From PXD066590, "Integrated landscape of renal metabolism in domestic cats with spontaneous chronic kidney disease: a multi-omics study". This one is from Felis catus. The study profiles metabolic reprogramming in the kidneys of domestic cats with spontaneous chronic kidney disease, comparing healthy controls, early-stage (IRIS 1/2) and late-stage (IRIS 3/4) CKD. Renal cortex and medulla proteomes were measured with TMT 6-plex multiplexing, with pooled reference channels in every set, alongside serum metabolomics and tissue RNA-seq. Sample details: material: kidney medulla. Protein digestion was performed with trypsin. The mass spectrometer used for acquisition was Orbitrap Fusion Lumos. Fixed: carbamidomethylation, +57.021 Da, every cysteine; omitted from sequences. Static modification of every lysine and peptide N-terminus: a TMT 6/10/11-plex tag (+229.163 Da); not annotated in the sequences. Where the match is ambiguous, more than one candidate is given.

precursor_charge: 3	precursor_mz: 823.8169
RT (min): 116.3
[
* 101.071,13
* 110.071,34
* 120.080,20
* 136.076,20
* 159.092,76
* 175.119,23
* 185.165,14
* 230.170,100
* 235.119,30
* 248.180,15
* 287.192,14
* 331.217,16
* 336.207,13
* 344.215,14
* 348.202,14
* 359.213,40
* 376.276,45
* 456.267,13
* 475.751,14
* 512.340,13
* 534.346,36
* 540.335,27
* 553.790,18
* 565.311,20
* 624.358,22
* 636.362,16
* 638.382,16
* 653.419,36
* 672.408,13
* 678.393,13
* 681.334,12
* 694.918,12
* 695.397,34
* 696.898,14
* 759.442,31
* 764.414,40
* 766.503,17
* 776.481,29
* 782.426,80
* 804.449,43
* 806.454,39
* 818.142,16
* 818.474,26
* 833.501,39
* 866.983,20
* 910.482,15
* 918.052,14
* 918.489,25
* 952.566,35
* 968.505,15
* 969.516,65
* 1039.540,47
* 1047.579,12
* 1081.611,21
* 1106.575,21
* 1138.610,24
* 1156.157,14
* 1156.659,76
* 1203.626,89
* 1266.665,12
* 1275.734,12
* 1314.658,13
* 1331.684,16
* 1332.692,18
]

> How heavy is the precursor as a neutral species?
2468.429 Da, where the mass equals 3 times (m/z − 1.00728).

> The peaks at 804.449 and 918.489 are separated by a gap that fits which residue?
Observed difference: 114.040. Matching residue: asparagine (N). Residue mass: 114.043.

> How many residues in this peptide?
Peptide length = 17 residues.

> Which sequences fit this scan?
GGPVILADEIKNPAMEK
Estimated probability: 99%

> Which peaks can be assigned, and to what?
cleaved tag at 230.170 | b1 at 287.192 | b2 at 344.215 | y1 at 376.276 | a4 at 512.340 | b4 at 540.335 | y3 at 636.362 | y7++ at 638.382 | b5 at 653.419 | y8++ at 694.918 | y9++ at 759.442 | b6 at 766.503 | b11++ at 776.481 | y5 at 804.449 | prec-NH3+++ at 818.142 | prec-NH3+++ isotope at 818.474 | b12++ at 833.501 | y6 at 918.489 | b8 at 952.566 | b16++ at 1047.579 | b9 at 1081.611
Looks chimeric with: EPPAASWAVQPHYQLATAFR (3+), giving y1 at 175.119 | b2 at 456.267 | y5 at 565.311 | b4 at 624.358 | y6 at 678.393 | b5 at 695.397 | b6 at 782.426 | y7 at 806.454 | b7 at 968.505 | y8 at 969.516 | b8 at 1039.540 | y9 at 1106.575 | b9 at 1138.610 | y10 at 1203.626 | b10 at 1266.665 | y11 at 1331.684